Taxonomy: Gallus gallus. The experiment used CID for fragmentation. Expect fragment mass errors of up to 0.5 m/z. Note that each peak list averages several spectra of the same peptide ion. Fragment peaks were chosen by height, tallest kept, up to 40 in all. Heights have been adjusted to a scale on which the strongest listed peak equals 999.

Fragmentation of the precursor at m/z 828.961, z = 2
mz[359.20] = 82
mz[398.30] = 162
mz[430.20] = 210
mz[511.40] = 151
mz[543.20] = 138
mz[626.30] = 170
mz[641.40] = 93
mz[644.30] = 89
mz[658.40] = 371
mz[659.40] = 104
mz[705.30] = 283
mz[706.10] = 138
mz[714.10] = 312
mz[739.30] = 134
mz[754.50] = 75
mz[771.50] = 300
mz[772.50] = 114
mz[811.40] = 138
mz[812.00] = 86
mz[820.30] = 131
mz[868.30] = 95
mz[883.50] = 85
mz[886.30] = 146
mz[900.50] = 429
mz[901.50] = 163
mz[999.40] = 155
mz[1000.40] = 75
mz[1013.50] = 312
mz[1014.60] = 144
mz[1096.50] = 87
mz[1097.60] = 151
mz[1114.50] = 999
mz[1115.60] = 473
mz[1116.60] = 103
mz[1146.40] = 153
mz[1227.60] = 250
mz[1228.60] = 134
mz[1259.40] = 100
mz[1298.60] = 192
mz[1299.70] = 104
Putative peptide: MVQAITLEIFLNHK
How sure: high
Elemental formula: C76H125N19O20S; Monoisotopic mass: 1655.9069 Da; Matched intensity: 85%; Stretches of unproven order: M1-V2, N12-K14
Identified fragments: 359.20 = b3, 398.30 = y3, 430.20 = b4, 511.40 = y4, 543.20 = b5, 626.30 = b6-H2O, 644.30 = b6, 658.40 = y5, 659.40 = y5 isotope, 714.10 = y12^2+, 739.30 = b7-H2O, 771.50 = y6, 772.50 = y6 isotope, 868.30 = b8-H2O, 886.30 = b8, 900.50 = y7, 901.50 = y7 isotope, 999.40 = b9, 1000.40 = b9 isotope, 1013.50 = y8, 1014.60 = y8 isotope, 1096.50 = y9-H2O, 1097.60 = y9-NH3, 1114.50 = y9, 1115.60 = y9 isotope, 1146.40 = b10, 1227.60 = y10, 1228.60 = y10 isotope, 1259.40 = b11, 1298.60 = y11, 1299.70 = y11 isotope